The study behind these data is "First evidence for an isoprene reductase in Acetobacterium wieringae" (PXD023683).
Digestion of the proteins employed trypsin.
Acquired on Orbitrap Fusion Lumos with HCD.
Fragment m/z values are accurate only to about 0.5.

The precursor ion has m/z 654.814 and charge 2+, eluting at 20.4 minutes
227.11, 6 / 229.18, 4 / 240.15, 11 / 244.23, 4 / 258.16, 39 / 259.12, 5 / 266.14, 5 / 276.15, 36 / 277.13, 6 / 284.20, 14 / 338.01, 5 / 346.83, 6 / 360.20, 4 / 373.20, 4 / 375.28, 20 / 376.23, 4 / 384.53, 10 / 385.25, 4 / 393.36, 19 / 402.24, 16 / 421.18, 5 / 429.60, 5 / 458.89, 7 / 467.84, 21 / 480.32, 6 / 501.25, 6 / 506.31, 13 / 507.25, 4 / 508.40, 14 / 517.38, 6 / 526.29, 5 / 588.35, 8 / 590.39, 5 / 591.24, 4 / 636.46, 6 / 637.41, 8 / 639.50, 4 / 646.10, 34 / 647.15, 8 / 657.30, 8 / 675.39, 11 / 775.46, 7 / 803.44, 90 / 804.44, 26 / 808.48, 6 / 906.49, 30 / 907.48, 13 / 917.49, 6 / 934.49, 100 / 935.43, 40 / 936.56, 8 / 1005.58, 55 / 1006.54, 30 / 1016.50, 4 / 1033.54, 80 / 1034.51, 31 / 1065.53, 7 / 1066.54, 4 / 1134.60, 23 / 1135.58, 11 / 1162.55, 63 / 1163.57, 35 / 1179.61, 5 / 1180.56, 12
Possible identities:
1. SREQSSQMVEK, probability 99%
Formula: C51H89N17O21S | Monoisotopic mass: 1307.6140 Da | Matched intensity: 75% | Cleavages seen: 9 of 10 | Measured neutral mass: 1307.613 Da | Order not shown by the fragments: S1-R2
Explained peaks: 227.11 -> b2-NH3, 244.23 -> b2, 258.16 -> y2-H2O, 276.15 -> y2, 373.20 -> b3, 375.28 -> y3, 376.23 -> y3 iso1, 393.36 -> b7-H2O^2, 402.24 -> b7^2, 467.84 -> b8^2, 501.25 -> b4, 506.31 -> y4, 507.25 -> y4 iso1, 508.40 -> b9-H2O^2, 588.35 -> b5, 646.10 -> parent-H2O^2, 657.30 -> b6-H2O, 675.39 -> b6, 775.46 -> a7, 803.44 -> b7, 804.44 -> b7 iso1, 808.48 -> y7, 906.49 -> a8, 917.49 -> b8-NH3, 934.49 -> b8, 935.43 -> b8 iso1, 1016.50 -> b9-NH3, 1033.54 -> b9, 1034.51 -> b9 iso1, 1065.53 -> y9, 1066.54 -> y9 iso1, 1134.60 -> a10, 1162.55 -> b10, 1163.57 -> b10 iso1